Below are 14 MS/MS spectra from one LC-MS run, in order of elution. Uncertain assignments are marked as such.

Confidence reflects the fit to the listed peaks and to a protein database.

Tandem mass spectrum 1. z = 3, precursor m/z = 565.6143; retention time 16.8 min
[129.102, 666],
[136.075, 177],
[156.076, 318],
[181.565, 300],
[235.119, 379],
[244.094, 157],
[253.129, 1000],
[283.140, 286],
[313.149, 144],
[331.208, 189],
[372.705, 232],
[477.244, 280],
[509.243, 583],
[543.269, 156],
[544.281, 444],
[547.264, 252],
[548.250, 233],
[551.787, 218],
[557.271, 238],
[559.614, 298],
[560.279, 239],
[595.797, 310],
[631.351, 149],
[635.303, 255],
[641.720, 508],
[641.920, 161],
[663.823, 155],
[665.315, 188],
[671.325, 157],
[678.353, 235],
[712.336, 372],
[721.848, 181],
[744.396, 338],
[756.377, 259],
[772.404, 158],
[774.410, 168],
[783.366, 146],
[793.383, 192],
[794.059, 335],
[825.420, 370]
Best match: RM[+15.9949]KVQDQDLPNTPH (confidence 90%)
Formula: C70H115N23O24S
Monoisotopic mass: 1693.8206 Da
Precursor error: +0.3 ppm
Organism: Homo sapiens
Peptide ends: one end was not made by the enzyme
Assignments:
- y2, 253.129
- b8++, 509.243
- precursor-CH4SO+++, 544.281
- y2-H2O, 235.119
- y1, 156.076
- precursor-H2O+++, 559.614
- y5++, 283.140
- b6-H2O, 756.377
- y5-H2O, 547.264
- b9-NH3++, 557.271
- y6, 678.353
- y5-NH3, 548.250
- y7, 793.383
- b12++, 721.848
- b11++, 671.325
- int PNT, 313.149

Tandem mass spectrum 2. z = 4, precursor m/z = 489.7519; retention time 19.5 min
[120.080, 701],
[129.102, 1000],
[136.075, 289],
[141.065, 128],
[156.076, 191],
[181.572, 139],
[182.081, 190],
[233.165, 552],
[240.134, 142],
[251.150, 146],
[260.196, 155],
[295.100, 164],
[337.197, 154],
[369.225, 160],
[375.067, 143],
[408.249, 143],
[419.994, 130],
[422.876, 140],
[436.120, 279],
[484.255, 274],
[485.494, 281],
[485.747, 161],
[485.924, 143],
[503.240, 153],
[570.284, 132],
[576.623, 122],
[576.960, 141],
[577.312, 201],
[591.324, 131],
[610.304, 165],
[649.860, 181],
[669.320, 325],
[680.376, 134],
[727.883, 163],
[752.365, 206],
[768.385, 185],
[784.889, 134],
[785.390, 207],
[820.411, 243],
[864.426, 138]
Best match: KTSADGNEKKIEM[+15.9949]VRAY (confidence 90%)
Formula: C82H138N24O29S
Monoisotopic mass: 1954.9782 Da
Precursor error: +0.1 ppm
Organism: Homo sapiens
Peptide ends: one end was not made by the enzyme
Assignments:
- immonium Y, 136.075
- precursor-NH3++++, 485.494
- y14++, 820.411
- y13++ isotope, 785.390
- y9++, 577.312
- y1, 182.081
- precursor-NH3++++ isotope, 485.747
- b5, 503.240
- y13++, 784.889
- y5-CH4SO, 591.324

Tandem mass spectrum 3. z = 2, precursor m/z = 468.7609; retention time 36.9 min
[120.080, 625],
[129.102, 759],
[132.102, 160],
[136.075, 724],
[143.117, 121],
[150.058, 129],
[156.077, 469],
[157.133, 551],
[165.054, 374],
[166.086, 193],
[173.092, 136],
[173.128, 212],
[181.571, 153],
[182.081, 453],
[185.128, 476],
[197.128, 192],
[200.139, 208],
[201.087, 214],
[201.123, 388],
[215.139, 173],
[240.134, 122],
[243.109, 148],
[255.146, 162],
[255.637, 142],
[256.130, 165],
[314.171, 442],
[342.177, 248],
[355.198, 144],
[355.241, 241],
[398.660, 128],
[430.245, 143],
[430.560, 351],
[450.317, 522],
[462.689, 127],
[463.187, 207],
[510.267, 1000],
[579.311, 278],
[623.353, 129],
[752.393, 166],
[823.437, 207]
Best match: LAELPASVH (confidence 99%)
Formula: C42H69N11O13
Monoisotopic mass: 935.5076 Da
Precursor error: -0.4 ppm
Organism: Homo sapiens
Peptide ends: one end was not made by the enzyme
Assignments:
- y5, 510.267
- a2, 157.133
- b2, 185.128
- y1, 156.077
- b3, 314.171
- y3, 342.177
- y8, 823.437
- y7, 752.393
- int PAS, 256.130
- y2, 255.146
- int PASV, 355.198
- y5++, 255.637
- y6, 623.353

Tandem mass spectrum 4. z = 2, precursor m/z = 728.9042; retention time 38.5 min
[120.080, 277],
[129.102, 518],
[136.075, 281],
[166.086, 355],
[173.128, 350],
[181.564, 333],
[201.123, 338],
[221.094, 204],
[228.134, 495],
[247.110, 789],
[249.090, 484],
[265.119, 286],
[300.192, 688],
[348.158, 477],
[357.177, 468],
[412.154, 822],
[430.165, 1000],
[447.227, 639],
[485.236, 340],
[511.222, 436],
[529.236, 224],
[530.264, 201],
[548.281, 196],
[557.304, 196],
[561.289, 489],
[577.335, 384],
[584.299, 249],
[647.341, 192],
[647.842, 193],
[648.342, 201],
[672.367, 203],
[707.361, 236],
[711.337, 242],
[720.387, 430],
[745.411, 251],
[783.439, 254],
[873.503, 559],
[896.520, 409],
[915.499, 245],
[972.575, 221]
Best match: LNEQVKAIKELGD (confidence 99%)
Formula: C63H109N17O22
Monoisotopic mass: 1455.7933 Da
Precursor error: +0.4 ppm
Organism: Homo sapiens
Peptide ends: one end was not made by the enzyme
Assignments:
- y8, 873.503
- b2, 228.134
- y5, 561.289
- b3, 357.177
- precursor-NH3++, 720.387
- b8, 896.520
- b10++, 577.335
- b4, 485.236
- b7, 783.439
- y7, 745.411
- b5, 584.299
- y9, 972.575
- y12++, 672.367

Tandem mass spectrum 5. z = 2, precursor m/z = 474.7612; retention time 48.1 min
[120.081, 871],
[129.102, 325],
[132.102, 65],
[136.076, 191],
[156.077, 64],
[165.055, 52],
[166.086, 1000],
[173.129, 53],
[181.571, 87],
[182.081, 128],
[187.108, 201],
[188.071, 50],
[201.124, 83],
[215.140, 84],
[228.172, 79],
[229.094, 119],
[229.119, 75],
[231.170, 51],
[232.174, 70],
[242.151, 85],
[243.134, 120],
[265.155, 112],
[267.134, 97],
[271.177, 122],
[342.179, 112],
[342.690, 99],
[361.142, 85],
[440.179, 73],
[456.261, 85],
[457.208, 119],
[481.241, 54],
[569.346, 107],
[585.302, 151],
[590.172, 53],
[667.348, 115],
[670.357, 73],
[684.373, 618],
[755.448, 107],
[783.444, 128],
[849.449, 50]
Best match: VKNNIDVF (confidence 99%)
Formula: C43H69N11O13
Monoisotopic mass: 947.5076 Da
Precursor error: +0.2 ppm
Peptide ends: one end was not made by the enzyme
Assignments:
- y1, 166.086
- immonium F, 120.081
- b6, 684.373
- b7, 783.444
- int NN, 229.094
- int NNID, 457.208
- b6-NH3, 667.348
- y2, 265.155
- int NNI, 342.179
- b5, 569.346
- a7, 755.448
- b6++, 342.690
- b4, 456.261
- int ID-CO, 201.124
- b2, 228.172
- int ID, 229.119
- y7, 849.449

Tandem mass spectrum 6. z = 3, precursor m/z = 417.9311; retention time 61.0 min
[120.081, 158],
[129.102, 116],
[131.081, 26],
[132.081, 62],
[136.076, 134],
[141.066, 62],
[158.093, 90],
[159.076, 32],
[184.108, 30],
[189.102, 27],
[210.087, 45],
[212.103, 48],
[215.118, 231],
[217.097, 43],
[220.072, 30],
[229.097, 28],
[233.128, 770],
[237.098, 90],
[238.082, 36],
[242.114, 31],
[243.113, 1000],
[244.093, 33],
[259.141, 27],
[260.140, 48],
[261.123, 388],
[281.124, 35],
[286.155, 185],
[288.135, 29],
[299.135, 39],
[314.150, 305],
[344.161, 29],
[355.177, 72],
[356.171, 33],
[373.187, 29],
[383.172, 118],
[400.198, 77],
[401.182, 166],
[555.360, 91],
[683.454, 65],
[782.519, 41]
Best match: INELVKGILPR (confidence 50%)
Assignments:
- y5, 555.360
- y1-NH3, 158.093
- y6, 683.454
- y7, 782.519

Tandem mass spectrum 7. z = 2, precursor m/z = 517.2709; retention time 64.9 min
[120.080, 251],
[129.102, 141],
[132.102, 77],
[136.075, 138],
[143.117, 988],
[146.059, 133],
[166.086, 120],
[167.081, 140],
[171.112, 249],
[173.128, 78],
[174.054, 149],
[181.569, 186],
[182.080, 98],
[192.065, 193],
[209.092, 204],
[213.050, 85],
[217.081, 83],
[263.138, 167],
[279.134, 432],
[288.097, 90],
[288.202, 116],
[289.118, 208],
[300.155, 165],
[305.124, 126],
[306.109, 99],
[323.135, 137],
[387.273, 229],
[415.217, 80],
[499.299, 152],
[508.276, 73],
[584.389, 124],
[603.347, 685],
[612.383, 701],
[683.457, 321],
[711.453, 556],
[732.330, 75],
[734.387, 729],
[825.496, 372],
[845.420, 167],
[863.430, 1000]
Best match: GIEMSEVRL (confidence 99%)
Formula: C43H76N12O15S
Monoisotopic mass: 1032.5274 Da
Precursor error: -0.1 ppm
Organism: Homo sapiens
Peptide ends: one end was not made by the enzyme
Assignments:
- y7, 863.430
- a2, 143.117
- y6, 734.387
- y5, 603.347
- b2, 171.112
- y3, 387.273
- y7-H2O, 845.420
- b3, 300.155
- y2, 288.202
- int SE, 217.081
- y1, 132.102

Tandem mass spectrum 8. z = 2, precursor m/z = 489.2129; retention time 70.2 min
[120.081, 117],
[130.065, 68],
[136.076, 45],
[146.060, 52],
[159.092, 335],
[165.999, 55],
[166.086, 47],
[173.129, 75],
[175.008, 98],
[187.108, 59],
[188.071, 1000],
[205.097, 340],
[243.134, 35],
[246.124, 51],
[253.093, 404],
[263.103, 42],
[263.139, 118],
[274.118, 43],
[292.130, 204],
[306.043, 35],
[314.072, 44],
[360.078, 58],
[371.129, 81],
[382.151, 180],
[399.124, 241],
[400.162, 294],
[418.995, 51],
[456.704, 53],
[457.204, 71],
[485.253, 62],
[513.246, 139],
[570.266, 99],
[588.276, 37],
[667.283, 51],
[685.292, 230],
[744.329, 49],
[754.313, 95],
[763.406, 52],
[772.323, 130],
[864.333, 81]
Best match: HDFLGDSW via the M+1 peak (confidence 99%)
Formula: C45H57N11O14
Monoisotopic mass: 975.4086 Da
Organism: Homo sapiens
Assignments:
- b2, 253.093
- y1, 205.097
- immonium W, 159.092
- b3, 400.162
- b6, 685.292
- y2, 292.130
- b3-H2O, 382.151
- b4, 513.246
- b7, 772.323
- immonium F, 120.081
- b5, 570.266
- b7-H2O, 754.313
- a4, 485.253
- b6-H2O, 667.283
- a7, 744.329
- y2-H2O, 274.118
- int DF, 263.103

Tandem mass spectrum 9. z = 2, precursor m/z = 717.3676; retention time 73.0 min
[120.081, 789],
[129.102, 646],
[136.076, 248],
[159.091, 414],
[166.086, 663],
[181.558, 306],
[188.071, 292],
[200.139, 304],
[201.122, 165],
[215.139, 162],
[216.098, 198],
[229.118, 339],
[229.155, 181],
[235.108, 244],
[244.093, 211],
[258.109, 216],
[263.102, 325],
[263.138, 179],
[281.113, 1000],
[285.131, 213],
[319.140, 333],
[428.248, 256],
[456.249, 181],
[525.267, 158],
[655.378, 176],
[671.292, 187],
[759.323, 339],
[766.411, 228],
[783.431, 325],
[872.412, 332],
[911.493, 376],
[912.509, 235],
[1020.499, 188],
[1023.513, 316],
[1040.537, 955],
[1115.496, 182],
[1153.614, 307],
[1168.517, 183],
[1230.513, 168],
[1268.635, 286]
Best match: AKLDNLQQEIDF (confidence 99%)
Formula: C63H100N16O22
Monoisotopic mass: 1432.7198 Da
Precursor error: +0.6 ppm
Organism: Homo sapiens
Peptide ends: one end was not made by the enzyme
Assignments:
- y2, 281.113
- b9, 1040.537
- immonium F, 120.081
- y1, 166.086
- b8, 911.493
- int LD, 229.118
- b7, 783.431
- y2-H2O, 263.102
- b9-NH3, 1023.513
- b10, 1153.614
- b2, 200.139
- b11, 1268.635
- b4, 428.248
- b7-NH3, 766.411
- int QE, 258.109
- b8++, 456.249
- b6, 655.378
- int LD-CO, 201.122
- b5-NH3, 525.267

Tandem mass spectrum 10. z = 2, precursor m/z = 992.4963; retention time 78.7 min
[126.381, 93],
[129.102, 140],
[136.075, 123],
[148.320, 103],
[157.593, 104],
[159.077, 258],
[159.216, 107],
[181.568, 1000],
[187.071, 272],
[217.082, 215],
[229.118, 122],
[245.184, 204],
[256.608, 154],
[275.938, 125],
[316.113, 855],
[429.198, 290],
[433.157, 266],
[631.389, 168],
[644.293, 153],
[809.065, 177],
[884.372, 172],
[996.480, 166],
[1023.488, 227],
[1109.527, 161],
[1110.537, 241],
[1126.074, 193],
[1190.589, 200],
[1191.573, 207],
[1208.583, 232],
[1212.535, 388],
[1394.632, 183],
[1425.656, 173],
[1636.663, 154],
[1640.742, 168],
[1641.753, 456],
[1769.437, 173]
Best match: DAEISQIHQSVTDTN[+0.9840]VIL (confidence 75%); or DAEISQIHQ[+0.9840]SVTDTNVIL (confidence 5%)
Localization is not certain.
Assignments, taking the likeliest candidate:
- b3, 316.113
- b4, 429.198
- b2, 187.071
- int TDTN[+0.9840], 433.157
- a2, 159.077
- b11, 1208.583
- b11-NH3, 1191.573
- y2, 245.184
- b11-H2O, 1190.589
- b15, 1640.742
- b10, 1109.527
- b6, 644.293

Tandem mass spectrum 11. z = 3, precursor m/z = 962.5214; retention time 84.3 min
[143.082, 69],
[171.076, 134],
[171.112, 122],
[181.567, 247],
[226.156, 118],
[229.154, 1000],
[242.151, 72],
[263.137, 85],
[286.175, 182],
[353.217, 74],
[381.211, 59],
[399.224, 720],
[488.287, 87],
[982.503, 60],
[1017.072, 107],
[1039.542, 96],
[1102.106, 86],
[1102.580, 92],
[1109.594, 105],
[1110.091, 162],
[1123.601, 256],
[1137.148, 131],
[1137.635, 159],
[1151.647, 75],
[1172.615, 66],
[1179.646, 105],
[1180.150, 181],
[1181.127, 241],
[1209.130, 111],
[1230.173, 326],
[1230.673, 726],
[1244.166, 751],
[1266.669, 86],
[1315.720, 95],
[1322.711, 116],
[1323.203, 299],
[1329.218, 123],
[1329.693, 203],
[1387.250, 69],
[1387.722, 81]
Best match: LGAP[+15.9949]GILGLP[+15.9949]GSRGERGLP[+15.9949]GVAGAVGEP[+15.9949]GPL (confidence 35%)
Assignments:
- y2, 229.154
- b27++, 1244.166
- y4, 399.224
- y25++, 1181.127
- y3, 286.175
- b26++ isotope, 1180.150
- int P[+15.9949]G, 171.076
- b29++, 1329.218
- b2, 171.112
- b26++, 1179.646
- y12, 1039.542
- b3, 242.151
- int P[+15.9949]G-CO, 143.082
- y25-NH3++, 1172.615
- y4-H2O, 381.211

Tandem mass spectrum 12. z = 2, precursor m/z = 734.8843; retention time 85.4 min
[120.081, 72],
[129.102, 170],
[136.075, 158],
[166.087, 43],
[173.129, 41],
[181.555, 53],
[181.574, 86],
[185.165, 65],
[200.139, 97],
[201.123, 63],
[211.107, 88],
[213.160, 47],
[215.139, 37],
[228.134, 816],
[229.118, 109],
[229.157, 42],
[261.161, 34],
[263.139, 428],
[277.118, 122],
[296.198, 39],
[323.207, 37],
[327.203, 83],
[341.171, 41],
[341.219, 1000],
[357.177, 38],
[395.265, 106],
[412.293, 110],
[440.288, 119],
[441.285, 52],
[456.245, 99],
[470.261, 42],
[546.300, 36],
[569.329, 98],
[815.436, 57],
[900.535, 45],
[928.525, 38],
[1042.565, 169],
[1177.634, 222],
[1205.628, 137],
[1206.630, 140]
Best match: LFREPATINYPF via the M+1 peak (confidence 99%)
Formula: C71H102N16O18
Monoisotopic mass: 1466.7558 Da
Organism: Homo sapiens
Assignments:
- y2, 263.139
- a10, 1177.634
- b9, 1042.565
- immonium Y, 136.075
- b10 isotope, 1206.630
- b10, 1205.628
- b8-NH3++, 456.245
- immonium F, 120.081
- b7, 815.436
- a8, 900.535
- y1, 166.087
- b8, 928.525
- b4, 546.300
- b2, 261.161

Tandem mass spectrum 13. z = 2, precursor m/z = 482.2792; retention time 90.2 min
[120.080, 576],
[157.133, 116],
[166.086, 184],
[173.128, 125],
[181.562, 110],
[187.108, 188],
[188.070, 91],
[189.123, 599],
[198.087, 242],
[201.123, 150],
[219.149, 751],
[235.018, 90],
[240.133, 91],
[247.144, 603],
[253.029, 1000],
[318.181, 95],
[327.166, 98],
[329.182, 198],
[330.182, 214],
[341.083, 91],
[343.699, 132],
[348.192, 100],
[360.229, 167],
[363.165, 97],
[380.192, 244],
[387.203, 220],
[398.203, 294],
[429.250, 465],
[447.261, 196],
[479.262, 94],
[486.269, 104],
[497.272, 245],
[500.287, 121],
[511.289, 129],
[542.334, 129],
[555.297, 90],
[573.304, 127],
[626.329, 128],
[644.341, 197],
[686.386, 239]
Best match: VFISIGSALG (confidence 85%)
Formula: C45H74N10O13
Monoisotopic mass: 962.5437 Da
Precursor error: +0.2 ppm
Organism: Homo sapiens
Peptide ends: one end was not made by the enzyme
Assignments:
- a2, 219.149
- b2, 247.144
- y2, 189.123
- immonium F, 120.080
- b4-H2O, 429.250
- b7-H2O, 686.386
- int FIS-H2O, 330.182
- y4-H2O, 329.182
- b4, 447.261
- b3, 360.229
- int IS, 201.123
- b5-H2O, 542.334
- int IS-CO, 173.128
- int FIS, 348.192

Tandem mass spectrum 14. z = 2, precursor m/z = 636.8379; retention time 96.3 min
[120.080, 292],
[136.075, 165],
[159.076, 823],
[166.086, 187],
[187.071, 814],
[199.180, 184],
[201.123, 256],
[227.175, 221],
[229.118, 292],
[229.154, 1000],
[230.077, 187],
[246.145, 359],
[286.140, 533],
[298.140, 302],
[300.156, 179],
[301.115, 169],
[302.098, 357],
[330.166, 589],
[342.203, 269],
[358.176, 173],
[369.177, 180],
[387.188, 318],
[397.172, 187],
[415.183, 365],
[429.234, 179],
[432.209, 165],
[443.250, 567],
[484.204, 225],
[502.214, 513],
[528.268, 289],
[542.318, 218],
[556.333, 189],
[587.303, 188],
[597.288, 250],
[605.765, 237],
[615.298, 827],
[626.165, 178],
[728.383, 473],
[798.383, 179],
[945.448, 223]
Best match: DAVTDIIIAN[+0.9840]NL (confidence 95%)
Formula: C55H93N13O21
Monoisotopic mass: 1271.6609 Da
Precursor error: +0.3 ppm
Organism: Homo sapiens
Assignments:
- b6, 615.298
- a2, 159.076
- b2, 187.071
- int TDI, 330.166
- int TDII, 443.250
- b3, 286.140
- b5, 502.214
- b7, 728.383
- y4-NH3, 415.183
- y2, 246.145
- b4, 387.188
- y2-NH3, 229.118
- y5-NH3, 528.268
- int DII, 342.203
- int VT, 201.123
- b6-H2O, 597.288
- b5-H2O, 484.204
- int II, 227.175
- a6, 587.303
- int N[+0.9840]N, 230.077
- int II-CO, 199.180
- b4-H2O, 369.177
- int IAN[+0.9840], 300.156
- int VTDI, 429.234
- int AN[+0.9840]N, 301.115
- y4, 432.209

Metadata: Sample organism: Homo sapiens. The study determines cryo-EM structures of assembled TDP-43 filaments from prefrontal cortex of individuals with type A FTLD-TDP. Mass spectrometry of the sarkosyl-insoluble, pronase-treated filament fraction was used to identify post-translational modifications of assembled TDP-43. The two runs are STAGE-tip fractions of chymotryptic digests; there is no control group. Sarkosyl-insoluble, pronase-treated TDP-43 filaments dissolved in HFIP, reduced, alkylated, chymotrypsin-digested, STAGE-tip fractionated; nanoLC C18 (HSS T3) on Orbitrap Eclipse, DDA HCD MS2. The protease here was chymotrypsin. Setup: Orbitrap Eclipse, HCD.